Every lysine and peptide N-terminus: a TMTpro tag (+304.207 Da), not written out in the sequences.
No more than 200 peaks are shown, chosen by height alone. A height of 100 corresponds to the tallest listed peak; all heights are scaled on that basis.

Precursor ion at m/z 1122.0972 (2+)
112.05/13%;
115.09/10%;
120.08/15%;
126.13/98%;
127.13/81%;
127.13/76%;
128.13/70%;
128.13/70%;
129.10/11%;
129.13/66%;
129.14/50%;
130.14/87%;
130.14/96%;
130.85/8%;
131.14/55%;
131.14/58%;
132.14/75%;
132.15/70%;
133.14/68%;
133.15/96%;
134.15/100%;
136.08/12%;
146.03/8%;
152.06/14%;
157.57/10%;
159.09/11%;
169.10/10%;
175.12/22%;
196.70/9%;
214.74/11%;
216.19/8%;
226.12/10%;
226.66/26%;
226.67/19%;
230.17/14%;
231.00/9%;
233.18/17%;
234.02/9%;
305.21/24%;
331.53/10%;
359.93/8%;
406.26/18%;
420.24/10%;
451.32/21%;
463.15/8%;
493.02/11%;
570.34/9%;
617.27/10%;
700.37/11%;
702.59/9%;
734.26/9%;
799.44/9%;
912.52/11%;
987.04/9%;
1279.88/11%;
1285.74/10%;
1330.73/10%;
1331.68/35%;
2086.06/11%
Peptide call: TMYVLPFSMGPVGSPLSR (90%)
Modifications: only the fixed ones
Formula: C96[13C]7H164N22[15N]2O27S2
Mass error: -0.7 ppm
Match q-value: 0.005
Protein match: Phosphoenolpyruvate carboxykinase [GTP], mitochondrial (PCK2, Q16822)
Protein positions: 156-173
Fragment annotation: 134.15 reporter, 126.13 reporter, 130.14 reporter, 133.15 reporter, 130.14 reporter, 127.13 reporter, 127.13 reporter, 132.14 reporter, 128.13 reporter, 132.15 reporter, 128.13 reporter, 133.14 reporter, 129.13 reporter, 131.14 reporter, 131.14 reporter, 129.14 reporter, 1331.68 y13, 305.21 whole tag, 175.12 y1, 406.26 b1, 120.08 imm(F), 136.08 imm(Y), 700.37 b3, 912.52 b5, 799.44 b4

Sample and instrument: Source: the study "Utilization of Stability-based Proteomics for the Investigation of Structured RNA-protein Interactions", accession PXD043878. Sample from Homo sapiens. Protease: trypsin. How were the spectra acquired? On Orbitrap Exploris 480, using HCD.